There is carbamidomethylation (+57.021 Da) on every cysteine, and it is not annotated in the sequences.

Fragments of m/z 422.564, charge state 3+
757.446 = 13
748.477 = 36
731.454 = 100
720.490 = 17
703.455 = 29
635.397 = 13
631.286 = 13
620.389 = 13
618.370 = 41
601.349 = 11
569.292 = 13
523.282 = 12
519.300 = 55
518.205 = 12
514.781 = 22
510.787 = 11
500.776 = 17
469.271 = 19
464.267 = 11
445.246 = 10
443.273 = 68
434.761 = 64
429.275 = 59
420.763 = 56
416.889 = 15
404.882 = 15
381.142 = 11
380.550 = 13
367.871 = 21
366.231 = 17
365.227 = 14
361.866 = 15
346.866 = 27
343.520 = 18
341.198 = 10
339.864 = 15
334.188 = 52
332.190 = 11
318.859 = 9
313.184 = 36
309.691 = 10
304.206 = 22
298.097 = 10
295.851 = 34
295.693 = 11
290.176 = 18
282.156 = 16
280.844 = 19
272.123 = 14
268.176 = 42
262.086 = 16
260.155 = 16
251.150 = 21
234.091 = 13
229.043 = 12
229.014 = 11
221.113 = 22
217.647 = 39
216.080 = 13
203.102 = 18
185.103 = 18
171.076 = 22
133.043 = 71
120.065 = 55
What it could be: {"KRPPGVLHCTT": "high"}
Mods: only the fixed ones
Molecular formula: C54H92N18O15S
Bonds covered: 6 of 10
Source protein: 2',3'-cyclic-nucleotide 3'-phosphodiesterase (CNP, P09543)
Protein positions: 244-254
Species: Homo sapiens
Peak identities:
757.446 = 13 = unassigned
748.477 = 36 = b7
731.454 = 100 = b7-NH3
720.490 = 17 = a7
703.455 = 29 = unassigned
635.397 = 13 = b6
631.286 = 13 = y5
620.389 = 13 = unassigned
618.370 = 41 = b6-NH3
601.349 = 11 = unassigned
569.292 = 13 = y10++
523.282 = 12 = b9++
519.300 = 55 = b5-NH3
518.205 = 12 = y4
514.781 = 22 = b9-NH3++
510.787 = 11 = unassigned
500.776 = 17 = unassigned
469.271 = 19 = unassigned
464.267 = 11 = unassigned
445.246 = 10 = unassigned
443.273 = 68 = b8++
434.761 = 64 = b8-NH3++
429.275 = 59 = unassigned
420.763 = 56 = unassigned
416.889 = 15 = precursor-NH3+++
404.882 = 15 = unassigned
381.142 = 11 = y3
380.550 = 13 = unassigned
367.871 = 21 = unassigned
366.231 = 17 = b7-NH3++
365.227 = 14 = b3-NH3
361.866 = 15 = unassigned
346.866 = 27 = unassigned
343.520 = 18 = unassigned
341.198 = 10 = unassigned
339.864 = 15 = unassigned
334.188 = 52 = unassigned
332.190 = 11 = unassigned
318.859 = 9 = unassigned
313.184 = 36 = unassigned
309.691 = 10 = b6-NH3++
304.206 = 22 = unassigned
298.097 = 10 = internal-HC
295.851 = 34 = unassigned
295.693 = 11 = unassigned
290.176 = 18 = unassigned
282.156 = 16 = unassigned
280.844 = 19 = unassigned
272.123 = 14 = unassigned
268.176 = 42 = b2-NH3
262.086 = 16 = internal-CT
260.155 = 16 = b5-NH3++
251.150 = 21 = internal-LH
234.091 = 13 = internal-CT-CO
229.043 = 12 = unassigned
229.014 = 11 = unassigned
221.113 = 22 = y2
217.647 = 39 = unassigned
216.080 = 13 = unassigned
203.102 = 18 = y2-H2O
185.103 = 18 = unassigned
171.076 = 22 = unassigned
133.043 = 71 = imm(C(cam))
120.065 = 55 = y1

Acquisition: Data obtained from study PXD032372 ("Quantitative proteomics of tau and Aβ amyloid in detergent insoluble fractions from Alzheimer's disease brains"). The biological material was derived from Homo sapiens. The sample: material: frontal cortex; clinical group: Alzheimer's disease. The protease here was Lys-N. Peptides were fragmented with HCD and the spectra were recorded on Orbitrap Eclipse.